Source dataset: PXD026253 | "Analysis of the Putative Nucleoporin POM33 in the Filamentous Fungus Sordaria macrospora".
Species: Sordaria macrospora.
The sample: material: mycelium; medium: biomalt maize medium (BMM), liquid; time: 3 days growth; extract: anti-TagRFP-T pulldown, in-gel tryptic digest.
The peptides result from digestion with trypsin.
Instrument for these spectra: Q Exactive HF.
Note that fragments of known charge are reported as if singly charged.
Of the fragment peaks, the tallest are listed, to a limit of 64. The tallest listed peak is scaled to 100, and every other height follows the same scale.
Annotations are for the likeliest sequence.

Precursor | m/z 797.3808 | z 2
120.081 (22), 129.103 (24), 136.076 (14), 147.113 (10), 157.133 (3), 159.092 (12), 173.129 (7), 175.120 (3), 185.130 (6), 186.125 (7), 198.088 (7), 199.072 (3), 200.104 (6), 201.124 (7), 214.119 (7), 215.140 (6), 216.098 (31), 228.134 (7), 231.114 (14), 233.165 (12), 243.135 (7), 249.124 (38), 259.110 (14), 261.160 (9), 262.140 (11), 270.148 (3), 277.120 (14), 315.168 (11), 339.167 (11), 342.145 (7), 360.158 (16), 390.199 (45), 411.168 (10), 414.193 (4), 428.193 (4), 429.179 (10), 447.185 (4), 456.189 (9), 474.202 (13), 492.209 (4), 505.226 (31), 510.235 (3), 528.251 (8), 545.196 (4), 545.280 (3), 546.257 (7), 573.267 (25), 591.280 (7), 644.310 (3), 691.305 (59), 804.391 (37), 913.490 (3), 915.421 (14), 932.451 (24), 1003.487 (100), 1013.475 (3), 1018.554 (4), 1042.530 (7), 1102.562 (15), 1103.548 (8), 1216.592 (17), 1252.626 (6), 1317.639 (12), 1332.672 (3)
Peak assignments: 147.113 = y1 +K; 262.140 = y2 +D; 390.199 = y4 +GA; 505.226 = y5 +D; 691.305 = y6 +W; 804.391 = y7 +I; 932.451 = y8 +Q; 1003.487 = y9 +A; 1102.562 = y10 +V; 1216.592 = y11 +N; 1317.639 = y12 +T; 277.120 = b2 +EF; 492.209 = b4 +TN; 591.280 = b5 +V; 129.103 = y1-H2O; 315.168 = y3-H2O; 915.421 = y8-NH3; 259.110 = b2-H2O; 360.158 = b3-H2O; 474.202 = b4-H2O; 573.267 = b5-H2O; 644.310 = b6-H2O; 249.124 = a2; 186.125 = internal-NV-CO; 198.088 = internal-TN-H2O; 200.104 = internal-AQ; 214.119 = internal-NV; 216.098 = internal-TN; 120.081 = immonium F; 159.092 = immonium W
Candidate: EFTNVAQIWDGADK
Chance of being right: 99%
Modifications: none; Elemental formula: C71H104N18O24; Precursor mass error: -0.0 ppm; Bond coverage: 11 of 13; Organism: Sordaria macrospora; Measured neutral mass: 1592.747 Da